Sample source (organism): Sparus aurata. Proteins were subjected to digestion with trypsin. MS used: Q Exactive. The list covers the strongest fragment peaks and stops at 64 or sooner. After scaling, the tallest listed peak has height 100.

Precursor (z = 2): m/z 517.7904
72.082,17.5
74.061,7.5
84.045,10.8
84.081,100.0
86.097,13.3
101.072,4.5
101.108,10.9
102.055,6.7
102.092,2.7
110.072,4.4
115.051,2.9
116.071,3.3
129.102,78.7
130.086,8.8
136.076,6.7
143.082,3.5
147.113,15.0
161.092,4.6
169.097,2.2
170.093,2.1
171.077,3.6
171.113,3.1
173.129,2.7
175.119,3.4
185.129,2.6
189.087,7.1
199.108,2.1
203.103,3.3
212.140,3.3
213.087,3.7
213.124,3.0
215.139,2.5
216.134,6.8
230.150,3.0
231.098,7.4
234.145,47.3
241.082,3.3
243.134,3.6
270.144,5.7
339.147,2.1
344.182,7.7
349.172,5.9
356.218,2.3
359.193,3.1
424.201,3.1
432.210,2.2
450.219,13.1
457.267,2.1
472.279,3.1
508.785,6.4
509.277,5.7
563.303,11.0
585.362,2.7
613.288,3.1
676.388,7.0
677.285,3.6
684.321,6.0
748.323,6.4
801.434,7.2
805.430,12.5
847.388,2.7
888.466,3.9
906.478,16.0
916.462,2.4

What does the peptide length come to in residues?
Its length is 9 residues.

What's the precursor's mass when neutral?
From (m/z − 1.00728) × 2 we get 1033.566 Da.

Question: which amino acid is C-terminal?
Lysine, symbol K.

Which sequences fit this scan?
{"KTEIITDSK": 0.99}

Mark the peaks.
m/z 74.061: Imm-T
m/z 84.045: Imm-E-18
m/z 84.081: Imm-K-17
m/z 86.097: Imm-L/I
m/z 101.108: a1
m/z 102.055: Imm-E
m/z 129.102: y1-18
m/z 130.086: y1-17
m/z 147.113: y1
m/z 212.140: b2-18
m/z 213.124: b2-17
m/z 216.134: y2-18
m/z 230.150: b2
m/z 234.145: y2
m/z 344.182: int(TEI)
m/z 349.172: y3
m/z 356.218: int(EII)
m/z 359.193: b3
m/z 432.210: y4-18
m/z 450.219: y4
m/z 457.267: int(TEII)
m/z 472.279: b4
m/z 508.785: prec-18^2
m/z 509.277: prec-17^2
m/z 563.303: y5
m/z 585.362: b5
m/z 676.388: y6
m/z 801.434: b7
m/z 805.430: y7
m/z 888.466: b8
m/z 906.478: y8

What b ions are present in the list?
b2, b3, b4, b5, b7 and b8.

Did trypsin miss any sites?
1 missed: after K1.